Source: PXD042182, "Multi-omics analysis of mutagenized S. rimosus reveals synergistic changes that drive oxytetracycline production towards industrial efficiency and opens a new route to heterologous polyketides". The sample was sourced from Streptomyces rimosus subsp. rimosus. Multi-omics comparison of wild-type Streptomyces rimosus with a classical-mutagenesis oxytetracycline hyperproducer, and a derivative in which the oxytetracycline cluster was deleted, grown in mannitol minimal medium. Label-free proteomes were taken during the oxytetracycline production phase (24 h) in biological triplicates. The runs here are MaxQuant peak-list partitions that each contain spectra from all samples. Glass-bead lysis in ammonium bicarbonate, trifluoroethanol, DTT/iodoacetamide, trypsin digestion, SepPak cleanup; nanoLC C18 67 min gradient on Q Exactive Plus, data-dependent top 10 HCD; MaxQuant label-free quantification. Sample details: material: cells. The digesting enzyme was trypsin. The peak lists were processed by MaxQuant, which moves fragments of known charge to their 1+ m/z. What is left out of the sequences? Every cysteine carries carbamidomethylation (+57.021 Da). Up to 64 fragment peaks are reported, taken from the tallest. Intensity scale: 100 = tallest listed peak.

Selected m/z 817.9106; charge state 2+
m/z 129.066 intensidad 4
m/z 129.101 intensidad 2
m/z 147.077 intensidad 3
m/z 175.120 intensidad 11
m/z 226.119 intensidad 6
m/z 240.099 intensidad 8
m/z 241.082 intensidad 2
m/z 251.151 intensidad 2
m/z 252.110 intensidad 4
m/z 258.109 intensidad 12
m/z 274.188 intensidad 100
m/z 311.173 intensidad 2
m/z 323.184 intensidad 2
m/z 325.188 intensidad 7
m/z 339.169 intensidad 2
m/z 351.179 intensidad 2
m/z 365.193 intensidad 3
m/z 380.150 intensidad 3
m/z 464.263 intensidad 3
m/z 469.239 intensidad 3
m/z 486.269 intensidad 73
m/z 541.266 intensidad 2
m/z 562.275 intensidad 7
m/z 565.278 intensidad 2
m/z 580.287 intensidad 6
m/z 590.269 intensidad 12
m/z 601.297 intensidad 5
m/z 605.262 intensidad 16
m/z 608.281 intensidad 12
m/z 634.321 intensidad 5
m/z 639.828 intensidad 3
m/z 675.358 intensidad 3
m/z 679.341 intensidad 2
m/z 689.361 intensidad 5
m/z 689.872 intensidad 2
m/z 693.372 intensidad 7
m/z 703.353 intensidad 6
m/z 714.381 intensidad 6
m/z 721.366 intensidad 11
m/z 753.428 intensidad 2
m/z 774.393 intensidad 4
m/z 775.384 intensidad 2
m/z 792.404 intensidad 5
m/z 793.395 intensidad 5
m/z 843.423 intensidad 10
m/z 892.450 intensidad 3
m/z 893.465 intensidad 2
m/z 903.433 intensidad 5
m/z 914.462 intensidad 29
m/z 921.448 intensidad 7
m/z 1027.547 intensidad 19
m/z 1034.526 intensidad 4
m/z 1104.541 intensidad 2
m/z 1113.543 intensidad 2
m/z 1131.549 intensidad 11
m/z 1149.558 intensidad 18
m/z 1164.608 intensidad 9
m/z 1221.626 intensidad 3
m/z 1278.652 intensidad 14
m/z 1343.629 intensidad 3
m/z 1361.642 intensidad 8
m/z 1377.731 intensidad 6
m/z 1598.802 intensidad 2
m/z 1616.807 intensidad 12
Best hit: EQVGGHLAEIDPDVR
Posterior probability: 0.99
Close rivals: none found
Mods: none
Elemental formula: C69H111N21O25
Calculated monoisotopic mass: 1633.8060 Da
Precursor mass error: +0.4 ppm
Intensity explained: 81%
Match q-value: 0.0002
Protein: Bifunctional protein GlmU (glmU, A0ABY3ZA39)
Observed mass: 1633.807 Da
Residues whose order the peaks leave open: E1-Q2, P12-D13
Fragment ions: 175.120 y1; 274.188 y2; 486.269 y4; 601.297 y5; 714.381 y6; 843.423 y7; 914.462 y8; 1027.547 y9; 1164.608 y10; 1221.626 y11; 1278.652 y12; 639.828 y12++; 689.361 y13++; 258.109 b2; 608.281 b6; 721.366 b7; 792.404 b8; 921.448 b9; 1034.526 b10; 1149.558 b11; 1361.642 b13; 469.239 y4-NH3; 240.099 b2-H2O; 241.082 b2-NH3; 339.169 b3-H2O; 590.269 b6-H2O; 703.353 b7-H2O; 774.393 b8-H2O; 775.384 b8-NH3; 903.433 b9-H2O; 1131.549 b11-H2O; 1343.629 b13-H2O; 580.287 a6; 693.372 a7; 251.151 int HL; 252.110 int GGH; 351.179 int VGGH; 365.193 int GGHL